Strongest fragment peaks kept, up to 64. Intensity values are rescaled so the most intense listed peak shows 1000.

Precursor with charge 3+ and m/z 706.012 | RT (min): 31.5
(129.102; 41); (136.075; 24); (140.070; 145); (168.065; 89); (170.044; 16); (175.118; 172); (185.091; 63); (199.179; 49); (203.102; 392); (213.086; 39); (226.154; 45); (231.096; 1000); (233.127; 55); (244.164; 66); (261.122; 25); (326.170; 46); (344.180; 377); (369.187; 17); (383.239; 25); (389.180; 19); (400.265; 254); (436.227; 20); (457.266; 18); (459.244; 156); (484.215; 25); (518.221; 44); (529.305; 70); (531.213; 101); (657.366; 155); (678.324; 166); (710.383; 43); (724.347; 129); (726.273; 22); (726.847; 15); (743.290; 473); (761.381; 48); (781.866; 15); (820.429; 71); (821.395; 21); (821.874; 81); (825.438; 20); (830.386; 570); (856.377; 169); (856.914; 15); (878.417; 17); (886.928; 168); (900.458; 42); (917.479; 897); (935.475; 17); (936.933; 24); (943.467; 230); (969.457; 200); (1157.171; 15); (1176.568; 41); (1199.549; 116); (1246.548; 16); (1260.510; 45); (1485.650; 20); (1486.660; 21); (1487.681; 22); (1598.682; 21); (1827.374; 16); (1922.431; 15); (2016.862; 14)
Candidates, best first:
- TEIIPDRDGSDPYQEPKR 0.99
Modified residues: none; Calculated monoisotopic mass: 2115.0233 Da; Intensity explained: 73%; Cleavages seen: 13 of 17; Order not fixed by the main ion series: T1-E2, G9-D11, P16-K17
Peaks accounted for: b2 = 231.096, y7 = 917.479, y14^2 = 830.386, a2 = 203.102, b3 = 344.180, y3 = 400.265, y16^2 = 943.467, y1 = 175.118, y15^2 = 886.928, y7^2 = 459.244, y5 = 657.366, y12^2 = 724.347, b11 = 1199.549, y14-NH3^2 = 821.874, y6 = 820.429, y4 = 529.305, int. PY-CO = 233.127, b3-H2O = 326.170, int. PK = 226.154, int. PYQE = 518.221, y7-NH3 = 900.458, y10 = 1176.568, b2-H2O = 213.086, int. PY = 261.122, y3-NH3 = 383.239, int. PDRD = 484.215, Imm-Y = 136.075, b7 = 825.438, int. PYQ = 389.180, b4 = 457.266, y15-NH3^2 = 878.417, int. PDR = 369.187, y13^2 = 781.866

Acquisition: The sample was obtained from Homo sapiens. Peptides were generated by digestion with trypsin. The data were collected using HCD fragmentation.